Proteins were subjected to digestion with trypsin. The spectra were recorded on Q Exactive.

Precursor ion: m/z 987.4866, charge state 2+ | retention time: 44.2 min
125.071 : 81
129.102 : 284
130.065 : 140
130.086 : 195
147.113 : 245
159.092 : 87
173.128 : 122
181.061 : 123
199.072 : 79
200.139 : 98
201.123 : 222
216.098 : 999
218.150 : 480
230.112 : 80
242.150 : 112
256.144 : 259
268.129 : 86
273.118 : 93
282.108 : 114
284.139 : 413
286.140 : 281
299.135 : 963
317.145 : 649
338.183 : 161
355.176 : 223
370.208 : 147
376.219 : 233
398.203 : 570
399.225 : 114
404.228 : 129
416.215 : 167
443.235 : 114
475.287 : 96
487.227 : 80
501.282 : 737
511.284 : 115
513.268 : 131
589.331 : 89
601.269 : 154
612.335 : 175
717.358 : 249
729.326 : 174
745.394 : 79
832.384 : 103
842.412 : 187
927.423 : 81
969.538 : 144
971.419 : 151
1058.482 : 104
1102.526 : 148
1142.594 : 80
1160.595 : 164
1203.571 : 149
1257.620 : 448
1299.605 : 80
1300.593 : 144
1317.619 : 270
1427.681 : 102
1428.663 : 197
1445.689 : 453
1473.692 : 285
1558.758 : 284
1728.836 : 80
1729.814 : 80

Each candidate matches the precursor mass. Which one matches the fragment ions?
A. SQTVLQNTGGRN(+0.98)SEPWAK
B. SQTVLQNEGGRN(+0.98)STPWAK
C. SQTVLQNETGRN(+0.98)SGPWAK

(A)
Series b and y, matched ions: 17 for A, 12 for B and 12 for C.

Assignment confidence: confident, 99%
Fragment matches: 216.098 b2, 299.135 b3-H2O, 501.282 y4, 317.145 b3, 398.203 b4-H2O, 218.150 y2, 1445.689 y13, 1257.620 b12, 284.139 internal PW, 1473.692 b14, 129.102 y1-H2O, 1558.758 y14, 1317.619 y12, 256.144 internal PW-CO, 717.358 y6, 147.113 y1, 355.176 internal PWA, 201.123 y2-NH3, 130.086 y1-NH3, 416.215 b4, 1203.571 y11, 1102.526 y10, 1300.593 y12-NH3, 404.228 y3, 511.284 b5-H2O, 242.150 internal LQ, 832.384 y7, 200.139 y2-H2O, 273.118 internal NTG, 159.092 Imm-W, 230.112 internal QT, 1299.605 y12-H2O, 1142.594 b11, 199.072 b2-NH3